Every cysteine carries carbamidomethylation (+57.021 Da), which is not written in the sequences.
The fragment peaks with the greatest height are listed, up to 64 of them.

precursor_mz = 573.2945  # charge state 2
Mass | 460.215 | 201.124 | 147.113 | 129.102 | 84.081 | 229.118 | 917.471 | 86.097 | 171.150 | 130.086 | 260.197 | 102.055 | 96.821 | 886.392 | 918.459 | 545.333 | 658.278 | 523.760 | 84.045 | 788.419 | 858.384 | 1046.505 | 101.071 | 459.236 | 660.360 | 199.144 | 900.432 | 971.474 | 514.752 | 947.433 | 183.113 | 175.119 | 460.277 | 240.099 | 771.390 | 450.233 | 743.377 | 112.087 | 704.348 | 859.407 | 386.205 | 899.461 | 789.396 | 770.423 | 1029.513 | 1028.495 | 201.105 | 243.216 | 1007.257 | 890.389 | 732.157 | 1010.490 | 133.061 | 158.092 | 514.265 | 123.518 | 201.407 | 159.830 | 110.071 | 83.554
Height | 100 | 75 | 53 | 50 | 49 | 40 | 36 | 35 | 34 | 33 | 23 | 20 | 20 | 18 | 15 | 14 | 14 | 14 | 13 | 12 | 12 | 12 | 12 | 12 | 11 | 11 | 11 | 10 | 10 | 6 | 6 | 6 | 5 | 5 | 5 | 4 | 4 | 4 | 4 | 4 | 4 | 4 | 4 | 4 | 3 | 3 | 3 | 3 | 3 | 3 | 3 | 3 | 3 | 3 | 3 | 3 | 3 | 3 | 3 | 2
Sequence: VEEQDREIK
Match confidence: 99%
PTMs: none
Formula: C47H80N14O19
Calculated mass: 1144.5724 Da
Precursor error: +1.8 ppm
Matched intensity: 66%
Bonds covered: 7 of 8
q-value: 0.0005
Source protein: Collagen alpha-1(XIV) chain (COL14A1, Q05707)
Species: Homo sapiens
Observed mass: 1144.574 Da
Peak assignments: 84.045 immonium E-18, 84.081 immonium K-17, 86.097 immonium L/I, 101.071 immonium Q, 102.055 immonium E, 112.087 immonium R-17, 129.102 y1-18, 130.086 y1-17, 147.113 y1, 201.124 a2, 229.118 b2, 260.197 y2, 386.205 y6-17^2, 450.233 y7-18^2, 459.236 y7^2, 514.265 int(DREI), 514.752 y8-18^2, 523.760 y8^2, 545.333 y4, 660.360 y5, 770.423 y6-18, 771.390 y6-17, 788.419 y6, 886.392 b7, 899.461 y7-18, 900.432 y7-17, 917.471 y7, 1028.495 y8-18, 1046.505 y8

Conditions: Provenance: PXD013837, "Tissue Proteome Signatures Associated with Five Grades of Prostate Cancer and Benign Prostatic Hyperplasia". The origin of the sample is Homo sapiens. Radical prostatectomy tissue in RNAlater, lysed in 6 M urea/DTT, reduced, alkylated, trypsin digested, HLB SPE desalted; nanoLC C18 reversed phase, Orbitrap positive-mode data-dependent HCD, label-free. Recorded for this sample: material: prostate tissue; clinical group: benign prostatic hyperplasia. Proteins were proteolysed with trypsin. These are HCD spectra acquired on Q Exactive.